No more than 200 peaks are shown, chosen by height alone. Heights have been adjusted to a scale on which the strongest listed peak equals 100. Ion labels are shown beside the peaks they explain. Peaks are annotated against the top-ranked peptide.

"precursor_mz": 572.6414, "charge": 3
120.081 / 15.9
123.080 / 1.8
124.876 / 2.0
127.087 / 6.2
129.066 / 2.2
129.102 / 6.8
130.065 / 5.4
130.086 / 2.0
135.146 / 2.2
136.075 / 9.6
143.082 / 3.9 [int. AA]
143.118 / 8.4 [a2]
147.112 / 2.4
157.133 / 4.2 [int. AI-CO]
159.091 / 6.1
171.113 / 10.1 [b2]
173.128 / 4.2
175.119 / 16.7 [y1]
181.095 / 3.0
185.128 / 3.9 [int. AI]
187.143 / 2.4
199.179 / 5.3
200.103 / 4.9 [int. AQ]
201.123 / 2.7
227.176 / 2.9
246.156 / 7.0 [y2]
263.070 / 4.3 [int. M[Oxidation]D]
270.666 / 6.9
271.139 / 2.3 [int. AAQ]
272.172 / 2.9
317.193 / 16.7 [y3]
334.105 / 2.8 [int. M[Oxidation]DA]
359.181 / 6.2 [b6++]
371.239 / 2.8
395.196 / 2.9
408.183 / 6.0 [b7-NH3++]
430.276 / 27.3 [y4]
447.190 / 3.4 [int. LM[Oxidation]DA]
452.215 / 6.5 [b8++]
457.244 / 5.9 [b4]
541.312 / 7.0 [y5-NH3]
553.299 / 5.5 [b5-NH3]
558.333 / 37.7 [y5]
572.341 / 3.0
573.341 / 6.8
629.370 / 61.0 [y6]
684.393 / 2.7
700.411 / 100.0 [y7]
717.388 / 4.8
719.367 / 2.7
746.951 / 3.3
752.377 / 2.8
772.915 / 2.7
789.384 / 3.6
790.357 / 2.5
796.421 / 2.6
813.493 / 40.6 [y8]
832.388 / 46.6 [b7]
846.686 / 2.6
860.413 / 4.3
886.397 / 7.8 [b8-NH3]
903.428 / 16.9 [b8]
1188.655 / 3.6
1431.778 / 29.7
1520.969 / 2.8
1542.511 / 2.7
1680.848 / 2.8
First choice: IGDK[Carbamyl]LM[Oxidation]DAIAAQLAAR (confidence 85%) or something unlisted (confidence 15%)
Chemical formula: C72H126N22O24S
Precursor mass error: -0.7 ppm
Explained intensity: 72%
Cleavages seen: 12 of 15
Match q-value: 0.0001
Protein: Glutathione synthetase (gshB, Q9I697)
Residues: 302-317
Observed mass: 1714.902 Da

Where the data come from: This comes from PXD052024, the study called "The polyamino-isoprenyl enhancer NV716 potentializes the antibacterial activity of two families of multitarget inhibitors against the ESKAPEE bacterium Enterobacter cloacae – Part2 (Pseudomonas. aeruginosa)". Material from Pseudomonas aeruginosa BWHPSA046 was analysed. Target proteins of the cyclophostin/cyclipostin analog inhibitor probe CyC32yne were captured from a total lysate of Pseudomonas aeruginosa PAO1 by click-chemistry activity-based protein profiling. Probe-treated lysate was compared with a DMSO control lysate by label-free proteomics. The sample: strain: PAO1; material: total cell lysate; extract: streptavidin enrichment of desthiobiotin-clicked proteins. Protease for the digest: trypsin. For these measurements the instrument was Q Exactive Plus. Fragment peaks have been charge-reduced to 1+ wherever their charge could be determined.